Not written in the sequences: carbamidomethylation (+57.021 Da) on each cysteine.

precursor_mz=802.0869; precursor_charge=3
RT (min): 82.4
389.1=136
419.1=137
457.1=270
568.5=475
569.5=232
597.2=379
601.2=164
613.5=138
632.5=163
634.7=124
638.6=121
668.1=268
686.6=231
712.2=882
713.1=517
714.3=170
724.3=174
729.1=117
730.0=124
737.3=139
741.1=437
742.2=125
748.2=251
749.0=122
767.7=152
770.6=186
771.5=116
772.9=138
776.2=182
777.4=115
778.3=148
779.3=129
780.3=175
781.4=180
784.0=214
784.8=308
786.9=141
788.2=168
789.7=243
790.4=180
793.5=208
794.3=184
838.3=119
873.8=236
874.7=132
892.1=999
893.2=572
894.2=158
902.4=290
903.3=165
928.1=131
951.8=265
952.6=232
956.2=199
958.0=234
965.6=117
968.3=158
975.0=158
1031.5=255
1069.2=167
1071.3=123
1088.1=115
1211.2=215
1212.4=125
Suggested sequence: AIGFIVGANILAAGPFSGGSM[Oxidation]NPAR (confidence 99%)
Elemental formula: C107H170N30O31S
Theoretical neutral mass: 2403.2369 Da
Backbone bonds with an ion: 14 of 24
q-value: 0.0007
Cleavage: one end was not made by the enzyme
Labelled peaks: 389.1: b4 | 457.1: y4 | 568.5: y11^2 | 597.2: y12^2 | 601.2: b6 | 632.5: y13^2 | 634.7: b14^2 | 668.1: y14^2 | 729.1: b8 | 748.2: y7 | 749.0: y7 isotope | 781.4: y16^2 | 838.3: y17^2 | 873.8: y18^2 | 892.1: y9 | 893.2: y9 isotope | 902.4: y19^2 | 951.8: y20^2 | 1031.5: b22^2

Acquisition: Untargeted LC-MS runs of samples labelled Opuntia (prickly pear cactus), in two groups coded E and EndoR that were acquired on different occasions. Digestion enzyme: trypsin. The peptide ions were fragmented by CID. Fragment tolerance: 0.5 m/z.